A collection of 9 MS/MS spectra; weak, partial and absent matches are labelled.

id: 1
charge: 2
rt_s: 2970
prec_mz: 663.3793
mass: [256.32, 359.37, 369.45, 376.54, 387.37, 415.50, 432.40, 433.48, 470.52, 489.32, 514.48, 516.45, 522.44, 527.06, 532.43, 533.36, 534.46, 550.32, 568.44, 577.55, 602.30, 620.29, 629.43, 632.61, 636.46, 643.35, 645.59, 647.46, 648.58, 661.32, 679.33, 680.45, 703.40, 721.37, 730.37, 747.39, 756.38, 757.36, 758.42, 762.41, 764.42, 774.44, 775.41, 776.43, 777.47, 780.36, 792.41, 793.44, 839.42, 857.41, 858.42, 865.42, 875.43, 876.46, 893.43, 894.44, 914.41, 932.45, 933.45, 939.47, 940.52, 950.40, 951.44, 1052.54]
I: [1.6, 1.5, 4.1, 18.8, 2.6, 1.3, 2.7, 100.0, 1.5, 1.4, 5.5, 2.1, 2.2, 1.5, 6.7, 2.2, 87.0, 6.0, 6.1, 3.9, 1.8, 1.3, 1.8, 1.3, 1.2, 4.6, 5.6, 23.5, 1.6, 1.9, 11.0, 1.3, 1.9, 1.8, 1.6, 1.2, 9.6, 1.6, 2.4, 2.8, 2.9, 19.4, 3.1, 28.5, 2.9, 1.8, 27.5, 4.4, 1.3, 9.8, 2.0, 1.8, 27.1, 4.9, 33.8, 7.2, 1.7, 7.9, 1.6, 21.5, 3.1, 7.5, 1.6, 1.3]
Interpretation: IYLSDSLTGK(+229.16)
Estimated confidence: leaning, 65%
Could also be: something unlisted - doubtful, 35%
Fragment annotation:
| m/z | ion |
|---|---|
| 433.48 | y2 |
| 534.46 | y3 |
| 893.43 | b8 |
| 792.41 | b7 |
| 875.43 | b8-H2O |
| 647.46 | y4 |
| 774.44 | b7-H2O |
| 376.54 | y1 |
| 679.33 | b6 |
| 932.45 | b9-H2O |
| 950.40 | b9 |
| 894.44 | b8+i |
| 876.46 | b8-H2O+i |
| 793.44 | b7+i |
| 775.41 | b7-H2O+i |
| 764.42 | a7 |
| 951.44 | b9+i |
| 933.45 | b9-H2O+i |
| 648.58 | y4+i |
| 680.45 | b6+i |

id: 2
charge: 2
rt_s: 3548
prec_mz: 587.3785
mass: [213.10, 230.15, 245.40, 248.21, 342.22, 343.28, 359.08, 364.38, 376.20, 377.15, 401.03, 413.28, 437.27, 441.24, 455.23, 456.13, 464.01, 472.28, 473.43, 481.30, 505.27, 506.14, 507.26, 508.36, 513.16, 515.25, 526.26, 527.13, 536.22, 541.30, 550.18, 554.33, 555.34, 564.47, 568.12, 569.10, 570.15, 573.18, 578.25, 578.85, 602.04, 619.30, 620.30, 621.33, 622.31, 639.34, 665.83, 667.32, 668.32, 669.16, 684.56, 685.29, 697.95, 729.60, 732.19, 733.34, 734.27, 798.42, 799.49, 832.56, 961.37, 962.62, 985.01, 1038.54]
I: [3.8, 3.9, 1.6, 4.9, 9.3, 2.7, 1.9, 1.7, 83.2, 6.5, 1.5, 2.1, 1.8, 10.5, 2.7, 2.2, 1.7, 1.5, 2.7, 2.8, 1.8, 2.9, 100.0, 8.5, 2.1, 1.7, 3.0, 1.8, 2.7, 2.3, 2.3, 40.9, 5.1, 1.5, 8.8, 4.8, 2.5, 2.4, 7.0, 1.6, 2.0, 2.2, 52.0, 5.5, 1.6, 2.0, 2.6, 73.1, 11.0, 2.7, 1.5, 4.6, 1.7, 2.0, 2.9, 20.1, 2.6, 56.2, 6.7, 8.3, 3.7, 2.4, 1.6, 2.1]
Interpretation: IVEVLLMK(+229.16)
Estimated confidence: confident, 99%
Could also be: none in contention
Fragment annotation:
| m/z | ion |
|---|---|
| 507.26 | y2 |
| 376.20 | y1 |
| 667.32 | b6 |
| 798.42 | b7 |
| 620.30 | y3 |
| 554.33 | b5 |
| 733.34 | y4 |
| 668.32 | b6+i |
| 441.24 | b4 |
| 342.22 | b3 |
| 508.36 | y2+i |
| 832.56 | y5 |
| 799.49 | b7+i |
| 377.15 | y1+i |
| 621.33 | y3+i |
| 555.34 | b5+i |
| 213.10 | b2 |
| 526.26 | a5 |
| 481.30 | y6^2 |
| 536.22 | b5-H2O |
| 734.27 | y4+i |
| 413.28 | a4 |

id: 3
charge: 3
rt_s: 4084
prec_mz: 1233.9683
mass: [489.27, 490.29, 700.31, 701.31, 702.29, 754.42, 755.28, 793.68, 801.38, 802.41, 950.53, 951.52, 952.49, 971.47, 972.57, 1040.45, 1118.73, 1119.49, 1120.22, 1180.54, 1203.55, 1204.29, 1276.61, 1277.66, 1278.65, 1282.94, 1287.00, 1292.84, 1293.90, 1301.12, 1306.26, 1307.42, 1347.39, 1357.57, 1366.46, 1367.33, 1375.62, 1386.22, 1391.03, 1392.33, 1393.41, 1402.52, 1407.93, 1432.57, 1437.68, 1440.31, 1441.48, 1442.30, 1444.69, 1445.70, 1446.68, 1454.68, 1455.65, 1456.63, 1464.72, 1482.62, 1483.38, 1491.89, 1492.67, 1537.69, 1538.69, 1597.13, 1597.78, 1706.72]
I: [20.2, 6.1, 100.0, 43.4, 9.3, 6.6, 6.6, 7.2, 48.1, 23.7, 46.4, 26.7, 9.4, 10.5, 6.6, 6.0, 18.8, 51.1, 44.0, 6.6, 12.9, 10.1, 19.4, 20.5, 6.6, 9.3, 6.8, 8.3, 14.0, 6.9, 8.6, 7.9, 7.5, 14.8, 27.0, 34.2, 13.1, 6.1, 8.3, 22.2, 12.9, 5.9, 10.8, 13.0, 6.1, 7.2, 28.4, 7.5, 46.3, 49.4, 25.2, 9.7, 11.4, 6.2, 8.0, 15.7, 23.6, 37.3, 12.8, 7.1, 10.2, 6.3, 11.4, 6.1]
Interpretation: (+229.16)-GAMPPAPVPAGTPAPP(+15.99)GPATMMPDGTLGLTPPTTER with an M+3 precursor
Estimated confidence: tentative, 45%
Could also be: (+229.16)-GAMPPAPVPAGTPAPPGPATM(+15.99)MPDGTLGLTPPTTER with an M+3 precursor - doubtful, 25%; (+229.16)-GAMPPAPVPAGTPAPPGPATMM(+15.99)PDGTLGLTPPTTER with an M+3 precursor - doubtful, 15%; something unlisted - doubtful, 15%
The doubt is over which residue is modified.
Fragment annotation, assuming the first:
| m/z | ion |
|---|---|
| 700.31 | y6 |
| 1445.70 | b14+i |
| 801.38 | y7 |
| 950.53 | b8 |
| 1444.69 | b14 |
| 701.31 | y6+i |
| 951.52 | b8+i |
| 802.41 | y7+i |
| 1392.33 | b28^2 |
| 489.27 | b3 |
| 1276.61 | b12 |
| 1118.73 | b10 or y22-NH3^2 |
| 1357.57 | y13 |
| 971.47 | y9 |
| 1538.69 | b31-H2O^2 |
| 1454.68 | y14 |
| 754.42 | b6 |
| 972.57 | y9+i |
| 1437.68 | y14-NH3 |
| 490.29 | b3+i |

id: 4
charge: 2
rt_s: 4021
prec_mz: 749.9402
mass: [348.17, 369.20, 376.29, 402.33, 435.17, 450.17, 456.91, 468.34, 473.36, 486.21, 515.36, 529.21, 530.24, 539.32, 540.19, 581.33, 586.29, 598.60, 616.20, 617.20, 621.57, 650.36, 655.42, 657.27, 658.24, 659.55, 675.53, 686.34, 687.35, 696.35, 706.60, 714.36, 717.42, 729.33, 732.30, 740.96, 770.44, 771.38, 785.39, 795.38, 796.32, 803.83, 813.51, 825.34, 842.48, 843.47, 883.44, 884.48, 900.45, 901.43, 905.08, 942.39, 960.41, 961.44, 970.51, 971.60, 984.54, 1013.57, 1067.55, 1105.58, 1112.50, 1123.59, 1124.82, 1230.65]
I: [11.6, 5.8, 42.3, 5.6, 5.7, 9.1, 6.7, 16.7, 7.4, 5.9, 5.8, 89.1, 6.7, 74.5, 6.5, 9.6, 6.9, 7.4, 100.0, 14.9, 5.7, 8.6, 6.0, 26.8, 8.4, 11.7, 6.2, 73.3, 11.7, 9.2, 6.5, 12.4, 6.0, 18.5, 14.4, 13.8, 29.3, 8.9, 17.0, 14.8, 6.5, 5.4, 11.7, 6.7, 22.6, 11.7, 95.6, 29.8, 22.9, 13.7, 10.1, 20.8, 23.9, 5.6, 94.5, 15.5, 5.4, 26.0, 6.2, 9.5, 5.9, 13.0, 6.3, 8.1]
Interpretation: SVVTVIDVFYK(+229.16)
Estimated confidence: confident, 99%
Could also be: none in contention
Fragment annotation:
| m/z | ion |
|---|---|
| 883.44 | y5-NH3 |
| 539.32 | y2 |
| 686.34 | y3 |
| 376.29 | y1 |
| 884.48 | y5-NH3+i |
| 1013.57 | y6 |
| 960.41 | b9 |
| 900.45 | y5 |
| 785.39 | y4 |
| 468.34 | b5-H2O |
| 795.38 | b8-H2O |
| 740.96 | precursor-H2O^2 |
| 901.43 | y5+i |
| 1123.59 | b10 |
| 714.36 | b7 |
| 813.51 | b8 |
| 687.35 | y3+i |
| 581.33 | b6-H2O |
| 1105.58 | b10-H2O |
| 696.35 | b7-H2O |
| 540.19 | y2+i |
| 796.32 | b8-H2O+i |
| 706.60 | y10^2 |
| 486.21 | b5 |
| 1112.50 | y7 |
| 369.20 | b4-H2O |
| 961.44 | b9+i |

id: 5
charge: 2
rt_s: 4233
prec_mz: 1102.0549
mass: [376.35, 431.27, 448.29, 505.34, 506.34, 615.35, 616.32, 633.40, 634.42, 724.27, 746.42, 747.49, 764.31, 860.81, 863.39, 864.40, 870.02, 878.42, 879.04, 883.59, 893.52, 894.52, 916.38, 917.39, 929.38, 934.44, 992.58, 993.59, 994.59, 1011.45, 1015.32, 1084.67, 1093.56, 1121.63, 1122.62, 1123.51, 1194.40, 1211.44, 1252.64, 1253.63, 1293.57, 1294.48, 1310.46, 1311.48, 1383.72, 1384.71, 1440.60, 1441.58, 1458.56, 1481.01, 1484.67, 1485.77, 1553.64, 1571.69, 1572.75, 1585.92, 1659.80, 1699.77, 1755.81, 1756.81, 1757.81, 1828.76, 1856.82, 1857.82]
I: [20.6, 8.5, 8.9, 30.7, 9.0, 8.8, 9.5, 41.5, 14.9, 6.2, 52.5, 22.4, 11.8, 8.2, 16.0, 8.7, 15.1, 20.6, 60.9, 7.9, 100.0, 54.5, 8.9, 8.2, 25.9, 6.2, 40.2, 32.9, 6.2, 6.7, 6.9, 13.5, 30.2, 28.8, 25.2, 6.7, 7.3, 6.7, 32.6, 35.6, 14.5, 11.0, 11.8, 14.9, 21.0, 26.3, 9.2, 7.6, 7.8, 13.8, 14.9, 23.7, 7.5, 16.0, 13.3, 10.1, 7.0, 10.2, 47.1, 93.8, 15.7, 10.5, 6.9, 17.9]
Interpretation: QAFTPSSTMMEVFLQEK(+229.16)
Estimated confidence: confident, 99%
Could also be: none in contention
Fragment annotation:
| m/z | ion |
|---|---|
| 893.52 | y5 |
| 894.52 | y5+i |
| 746.42 | y4 |
| 1755.81 | y13 |
| 633.40 | y3 |
| 992.58 | y6 |
| 1252.64 | y8 |
| 505.34 | y2 |
| 1121.63 | y7 |
| 1122.62 | y7+i |
| 747.49 | y4+i |
| 1383.72 | y9 |
| 376.35 | y1 |
| 878.42 | y13^2 |
| 1571.69 | y11 |
| 1484.67 | y10 |
| 634.42 | y3+i |
| 1293.57 | b12-NH3 |
| 1572.75 | y11+i |
| 1310.46 | b12 |
| 1294.48 | b12-NH3+i |
| 616.32 | y3-NH3 |
| 1440.60 | b13-NH3 |
| 506.34 | y2+i |
| 448.29 | b4 |
| 615.35 | b6-NH3 or y3-H2O |
| 431.27 | b4-NH3 |
| 1441.58 | b13-NH3+i |
| 1194.40 | b11-NH3 |
| 1856.82 | y14 |
| 1211.44 | b11 |
| 934.44 | b9-NH3 |

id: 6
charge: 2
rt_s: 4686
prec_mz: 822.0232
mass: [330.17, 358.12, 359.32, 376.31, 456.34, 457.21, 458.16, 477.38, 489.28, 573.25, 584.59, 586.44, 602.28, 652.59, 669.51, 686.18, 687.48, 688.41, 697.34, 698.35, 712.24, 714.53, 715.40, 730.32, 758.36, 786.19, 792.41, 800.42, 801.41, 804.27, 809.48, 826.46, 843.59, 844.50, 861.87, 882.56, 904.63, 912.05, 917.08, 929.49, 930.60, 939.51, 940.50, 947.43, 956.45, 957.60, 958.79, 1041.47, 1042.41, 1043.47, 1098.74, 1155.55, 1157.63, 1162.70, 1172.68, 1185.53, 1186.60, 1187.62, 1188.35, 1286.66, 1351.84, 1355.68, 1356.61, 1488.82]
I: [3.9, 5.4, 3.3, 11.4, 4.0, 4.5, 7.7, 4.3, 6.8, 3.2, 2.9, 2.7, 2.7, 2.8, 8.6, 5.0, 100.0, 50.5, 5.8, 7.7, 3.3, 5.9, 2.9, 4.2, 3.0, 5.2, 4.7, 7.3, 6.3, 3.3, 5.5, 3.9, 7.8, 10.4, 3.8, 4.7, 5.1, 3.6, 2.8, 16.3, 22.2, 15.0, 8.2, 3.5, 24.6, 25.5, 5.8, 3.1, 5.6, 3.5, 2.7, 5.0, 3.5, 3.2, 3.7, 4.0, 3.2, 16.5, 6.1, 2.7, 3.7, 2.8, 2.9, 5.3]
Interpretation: ILIFNIEIPITK(+229.16)
Estimated confidence: confident, 99%
Could also be: none in contention
Fragment annotation:
| m/z | ion |
|---|---|
| 687.48 | y4 |
| 688.41 | y4+i |
| 956.45 | b8 |
| 929.49 | y6 |
| 939.51 | b8-NH3 |
| 376.31 | y1 |
| 669.51 | y4-H2O |
| 940.50 | b8-NH3+i |
| 843.59 | b7 |
| 800.42 | y5 |
| 714.53 | b6 |
| 697.34 | b6-NH3 |
| 477.38 | y2 |
| 826.46 | b7-NH3 |
| 715.40 | b6+i |
| 1286.66 | y9-NH3 |

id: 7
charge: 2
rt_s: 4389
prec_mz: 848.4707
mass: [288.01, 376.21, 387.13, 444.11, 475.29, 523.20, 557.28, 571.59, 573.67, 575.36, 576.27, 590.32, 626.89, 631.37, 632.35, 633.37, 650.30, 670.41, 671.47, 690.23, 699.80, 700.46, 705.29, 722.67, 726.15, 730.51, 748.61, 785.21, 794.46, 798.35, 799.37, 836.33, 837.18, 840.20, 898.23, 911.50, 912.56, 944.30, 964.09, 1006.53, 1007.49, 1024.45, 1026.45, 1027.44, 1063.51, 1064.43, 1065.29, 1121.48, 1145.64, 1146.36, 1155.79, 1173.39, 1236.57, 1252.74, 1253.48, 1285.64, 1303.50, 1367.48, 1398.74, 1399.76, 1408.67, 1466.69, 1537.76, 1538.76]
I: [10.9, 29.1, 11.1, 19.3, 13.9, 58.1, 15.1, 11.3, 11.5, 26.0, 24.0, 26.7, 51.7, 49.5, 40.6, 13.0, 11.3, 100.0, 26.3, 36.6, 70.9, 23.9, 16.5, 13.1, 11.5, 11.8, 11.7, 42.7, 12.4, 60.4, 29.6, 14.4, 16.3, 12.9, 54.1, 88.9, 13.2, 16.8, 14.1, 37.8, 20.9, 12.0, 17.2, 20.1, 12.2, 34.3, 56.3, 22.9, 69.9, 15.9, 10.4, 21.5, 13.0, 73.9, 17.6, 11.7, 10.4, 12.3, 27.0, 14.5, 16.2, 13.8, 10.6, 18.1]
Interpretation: LNTDPMLLQFFK(+229.16)
Estimated confidence: confident, 99%
Could also be: none in contention
Fragment annotation:
| m/z | ion |
|---|---|
| 670.41 | y3 |
| 911.50 | y5 |
| 1252.74 | y8 |
| 798.35 | y4 |
| 523.20 | y2 |
| 898.23 | b8 |
| 626.89 | y8^2 |
| 785.21 | b7 |
| 799.37 | y4+i |
| 376.21 | y1 |
| 671.47 | y3+i |
| 1173.39 | b10 |
| 444.11 | b4 |
| 1026.45 | b9 |
| 912.56 | y5+i |
| 840.20 | precursor-NH3^2 |
| 1367.48 | y9 |
| 1024.45 | y6 |
| 1155.79 | y7 |
| 1303.50 | b11-NH3 |

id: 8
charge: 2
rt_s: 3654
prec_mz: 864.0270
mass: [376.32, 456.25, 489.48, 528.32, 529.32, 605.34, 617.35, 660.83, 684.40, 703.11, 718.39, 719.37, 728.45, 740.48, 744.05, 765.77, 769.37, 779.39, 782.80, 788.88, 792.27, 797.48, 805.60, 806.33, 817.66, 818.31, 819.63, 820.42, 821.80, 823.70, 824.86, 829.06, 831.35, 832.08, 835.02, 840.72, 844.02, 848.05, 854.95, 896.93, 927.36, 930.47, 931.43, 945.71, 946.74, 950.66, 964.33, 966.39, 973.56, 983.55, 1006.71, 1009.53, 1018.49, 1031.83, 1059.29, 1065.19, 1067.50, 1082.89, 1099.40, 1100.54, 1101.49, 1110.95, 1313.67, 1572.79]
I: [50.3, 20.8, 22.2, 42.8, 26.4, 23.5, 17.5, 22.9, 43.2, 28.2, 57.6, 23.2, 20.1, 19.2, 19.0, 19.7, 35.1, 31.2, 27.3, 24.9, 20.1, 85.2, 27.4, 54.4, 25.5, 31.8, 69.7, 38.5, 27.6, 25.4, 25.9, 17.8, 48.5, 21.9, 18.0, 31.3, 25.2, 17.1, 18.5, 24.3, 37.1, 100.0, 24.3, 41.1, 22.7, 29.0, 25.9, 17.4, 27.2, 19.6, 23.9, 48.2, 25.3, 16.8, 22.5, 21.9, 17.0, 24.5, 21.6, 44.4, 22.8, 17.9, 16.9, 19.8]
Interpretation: (+229.16)-ALNVGLPDLQTK(+229.16)
Estimated confidence: confident, 99%
Could also be: none in contention
Fragment annotation:
| m/z | ion |
|---|---|
| 930.47 | y6 |
| 797.48 | b6 |
| 718.39 | y4 |
| 376.32 | y1 |
| 1009.53 | b8 |
| 1100.54 | y8 |
| 684.40 | b5 |
| 528.32 | b3 |
| 779.39 | b6-H2O |
| 931.43 | y6+i |
| 605.34 | y3 |
| 719.37 | y4+i |
| 1101.49 | y8+i |
| 854.95 | precursor-H2O^2 |
| 1313.67 | y10 |

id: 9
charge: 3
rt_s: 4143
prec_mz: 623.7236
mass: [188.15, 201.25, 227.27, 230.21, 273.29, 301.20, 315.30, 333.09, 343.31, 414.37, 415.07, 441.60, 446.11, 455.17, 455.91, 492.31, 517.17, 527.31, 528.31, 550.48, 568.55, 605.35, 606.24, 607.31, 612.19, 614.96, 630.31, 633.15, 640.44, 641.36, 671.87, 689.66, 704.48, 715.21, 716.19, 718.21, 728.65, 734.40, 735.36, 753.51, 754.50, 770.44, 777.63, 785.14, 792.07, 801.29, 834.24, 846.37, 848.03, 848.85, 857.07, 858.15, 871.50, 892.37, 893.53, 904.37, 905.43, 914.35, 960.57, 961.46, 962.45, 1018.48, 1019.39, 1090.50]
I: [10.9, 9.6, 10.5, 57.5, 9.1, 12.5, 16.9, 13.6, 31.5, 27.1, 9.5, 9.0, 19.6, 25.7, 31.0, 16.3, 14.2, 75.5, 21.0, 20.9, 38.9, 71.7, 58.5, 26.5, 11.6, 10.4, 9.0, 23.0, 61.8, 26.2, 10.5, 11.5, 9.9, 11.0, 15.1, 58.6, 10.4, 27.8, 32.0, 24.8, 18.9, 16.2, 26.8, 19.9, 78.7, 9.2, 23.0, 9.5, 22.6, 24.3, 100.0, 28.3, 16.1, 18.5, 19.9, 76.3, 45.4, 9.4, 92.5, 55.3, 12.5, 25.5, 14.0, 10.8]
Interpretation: (+229.16)-ALLILRPEELGFLR
Estimated confidence: confident, 99%
Could also be: none in contention
Fragment annotation:
| m/z | ion |
|---|---|
| 960.57 | y8 |
| 527.31 | b3 |
| 605.35 | y5 |
| 640.44 | b4 |
| 718.21 | b11^2 |
| 961.46 | y8+i |
| 568.55 | b8^2 |
| 734.40 | y6 |
| 414.37 | b2 |
| 641.36 | b4+i |
| 753.51 | b5 |
| 633.15 | b9^2 |
| 848.03 | b13^2 |
| 528.31 | b3+i |
| 785.14 | y13^2 |
| 492.31 | y4 |
| 301.20 | b1 |
| 689.66 | b10^2 |
| 671.87 | y11^2 |
| 728.65 | y12^2 |
| 273.29 | a1 |

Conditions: The sample derives from Homo sapiens. The study maps the proximity interactomes of the five C9orf72 dipeptide repeat proteins (polyGA, polyGR, polyPR, polyPA, polyGP; 125 repeats) fused to BioID2 and overexpressed in HEK293T cells, compared with BioID2 alone. Biotinylated proteins were pulled down with streptavidin and quantified in triplicate by TMT multiplexing, and the polyGA–VCP interaction was followed up. The sample: strain: HEK293T; material: cells; extract: streptavidin pull-down of biotinylated proteins; mixed conditions: BioID2 alone, BioID2-polyGP, -polyGA, -polyPA, -polyGR, -polyPR, pools. Digestion of the proteins employed trypsin. Acquired on Orbitrap Fusion Lumos with CID. Expect fragment mass errors of up to 0.5 m/z.